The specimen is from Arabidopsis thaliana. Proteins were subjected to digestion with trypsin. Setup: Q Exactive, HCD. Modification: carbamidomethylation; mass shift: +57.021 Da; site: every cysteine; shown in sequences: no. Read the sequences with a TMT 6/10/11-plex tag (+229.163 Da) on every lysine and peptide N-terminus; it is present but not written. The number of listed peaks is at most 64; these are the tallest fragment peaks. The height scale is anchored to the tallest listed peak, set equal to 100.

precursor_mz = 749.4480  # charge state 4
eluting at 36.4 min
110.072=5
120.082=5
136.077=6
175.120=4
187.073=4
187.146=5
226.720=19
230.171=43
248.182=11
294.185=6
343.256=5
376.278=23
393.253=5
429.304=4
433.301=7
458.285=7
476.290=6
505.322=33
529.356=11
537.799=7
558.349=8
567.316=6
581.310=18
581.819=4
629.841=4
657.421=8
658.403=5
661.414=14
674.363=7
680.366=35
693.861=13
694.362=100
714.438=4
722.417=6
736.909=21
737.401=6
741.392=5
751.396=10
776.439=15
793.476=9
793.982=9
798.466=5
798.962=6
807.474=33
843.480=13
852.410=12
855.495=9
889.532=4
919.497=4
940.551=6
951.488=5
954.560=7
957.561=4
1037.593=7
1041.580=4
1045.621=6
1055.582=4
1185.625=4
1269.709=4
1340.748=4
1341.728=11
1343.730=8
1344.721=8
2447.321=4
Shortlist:
1) NLTVGELNDAKPPVVTLNGVEK: highly likely
Modifications: only the fixed ones | Formula: C125[13C]12H231N30[15N]3O40 | Theoretical neutral mass: 2993.7370 Da | Error: +8.6 ppm | Bonds covered: 9 of 21 | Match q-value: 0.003
Fragment matches: 230.171 (tag ion), 807.474 (b(11)^2), 505.322 (y(2)), 376.278 (y(1)), 661.414 (y(4)), 843.480 (b(6)), 558.349 (b(3)), 657.421 (b(4)), 954.560 (y(14)-NH3^2), 294.185 (y(3)-NH3^2), 798.962 (b(11)-NH3^2), 393.253 (internal-PPVV), 798.466 (b(11)-H2O^2), 1185.625 (b(9)), 714.438 (b(5)), 429.304 (a(2))